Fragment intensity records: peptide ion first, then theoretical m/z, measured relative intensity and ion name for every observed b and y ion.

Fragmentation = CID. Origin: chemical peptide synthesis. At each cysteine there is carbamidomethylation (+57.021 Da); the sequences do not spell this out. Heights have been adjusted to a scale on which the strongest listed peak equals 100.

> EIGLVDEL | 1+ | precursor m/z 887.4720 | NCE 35
300.155[2] b3
376.171[2] y3
413.239[5] b4
475.240[9] y4
512.308[21] b5
588.324[4] y5
627.335[30] b6
645.345[21] y6
756.377[100] b7
758.429[4] y7

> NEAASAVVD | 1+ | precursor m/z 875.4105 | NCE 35
315.130[3] b3
386.167[3] b4
473.199[4] b5
490.251[3] y5
544.236[21] b6
561.288[3] y6
632.325[4] y7
643.305[99] b7
742.373[100] b8

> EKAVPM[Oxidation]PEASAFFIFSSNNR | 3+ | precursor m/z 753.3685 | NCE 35
403.205[15] y3
428.250[8] b4
490.237[46] y4
564.274[8] b11(2+)
577.269[62] y5
637.808[23] b12(2+)
672.339[15] b6
711.342[62] b13(2+)
724.337[100] y6
767.884[46] b14(2+)
769.391[15] b7
793.884[15] y14(2+)
837.421[38] y7
841.418[85] b15(2+)
884.934[69] b16(2+)
915.928[31] y16(2+)
928.450[23] b17(2+)
965.462[8] y17(2+)
984.490[15] y8
985.472[69] b18(2+)

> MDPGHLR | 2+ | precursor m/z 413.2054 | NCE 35
175.119[1] y1
247.075[9] b2
288.203[1] y2
290.172[100] y5(2+)
347.685[4] y6(2+)
401.149[1] b4
425.262[1] y3
482.283[2] y4
579.336[22] y5
651.292[1] b6
694.363[2] y6

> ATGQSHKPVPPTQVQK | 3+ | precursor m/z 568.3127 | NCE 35
173.092[2] b2
350.703[4] y6(2+)
358.172[1] b4
399.229[100] y7(2+)
404.209[3] b8(2+)
445.204[9] b5
453.743[42] b9(2+)
497.290[6] y9(2+)
502.298[23] y4
550.796[4] b11(2+)
561.338[4] y10(2+)
582.263[4] b6
603.346[2] y5
629.867[4] y11(2+)
665.349[3] b13(2+)
673.383[9] y12(2+)
700.399[33] y6
710.358[13] b7
714.883[3] b14(2+)
737.412[1] y13(2+)
765.923[17] y14(2+)
778.913[12] b15(2+)
797.452[58] y7
807.411[2] b8
816.447[2] y15(2+)
906.479[40] b9
993.573[6] y9

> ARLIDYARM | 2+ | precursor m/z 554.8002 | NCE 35
228.146[5] b2
306.159[2] y2
341.230[2] b3
377.197[2] y3
454.314[7] b4
480.275[19] b8(2+)
519.282[2] y8(2+)
540.260[100] y4
569.341[99] b5
655.287[12] y5
732.404[7] b6
768.371[9] y6
803.441[8] b7
881.455[15] y7

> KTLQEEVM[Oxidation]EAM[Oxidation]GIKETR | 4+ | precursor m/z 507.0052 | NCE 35
175.119[1] y1
276.167[2] y2
343.234[4] b3
350.846[3] y9(3+)
352.208[2] y6(2+)
365.193[7] b6(2+)
399.858[20] y10(3+)
414.727[7] b7(2+)
425.726[4] y7(2+)
432.881[27] y11(3+)
461.245[13] y8(2+)
471.293[10] b4
475.895[3] y12(3+)
488.244[14] b8(2+)
518.909[4] y13(3+)
525.766[25] y9(2+)
533.304[1] y4
552.766[5] b9(2+)
561.596[6] y14(3+)
588.284[2] b10(2+)
599.284[100] y10(2+)
600.335[21] b5
617.634[2] b16(3+)
632.973[7] y16(3+)
646.388[5] y5
648.818[19] y11(2+)
703.410[2] y6
713.339[3] y12(2+)
729.378[21] b6
777.861[1] y13(2+)
810.902[1] b14(2+)
828.446[5] b7

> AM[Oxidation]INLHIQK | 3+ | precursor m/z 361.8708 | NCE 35
138.089[16] y2(2+)
147.113[2] y1
219.080[8] b2
263.161[5] y4(2+)
275.171[1] y2
319.703[1] y5(2+)
348.679[3] b6(2+)
376.724[9] y6(2+)
388.255[4] y3
433.266[100] y7(2+)
446.207[3] b4
469.250[2] b8(2+)
506.784[18] y8(2+)
525.314[3] y4
638.398[3] y5
752.441[1] y6

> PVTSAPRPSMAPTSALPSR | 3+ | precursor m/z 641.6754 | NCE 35
197.128[3] b2
272.166[1] y5(2+)
298.176[4] b3
359.204[4] y3
385.208[2] b4
414.732[9] y8(2+)
450.251[1] y9(2+)
456.245[4] b5
472.288[4] y4
512.766[2] b10(2+)
515.771[1] y10(2+)
543.325[4] y5
548.284[6] b11(2+)
553.298[2] b6
559.287[1] y11(2+)
596.811[2] b12(2+)
630.357[14] y6
690.851[2] b14(2+)
709.399[1] b7
726.369[4] b15(2+)
731.405[3] y7
734.390[36] y14(2+)
769.909[8] y15(2+)
782.911[4] b16(2+)
813.425[18] y16(2+)
828.457[8] y8
831.438[1] b17(2+)
863.949[100] y17(2+)
899.495[3] y9
913.483[3] y18(2+)
1095.562[6] b11

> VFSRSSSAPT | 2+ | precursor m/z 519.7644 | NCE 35
217.118[46] y2
247.144[4] b2
288.155[4] y3
375.187[1] y4
411.709[1] b8(2+)
460.235[19] b9(2+)
470.230[3] y9(2+)
490.277[3] b4
549.251[1] y6
577.309[1] b5
664.341[5] b6
751.373[9] b7
792.385[18] y8
822.410[100] b8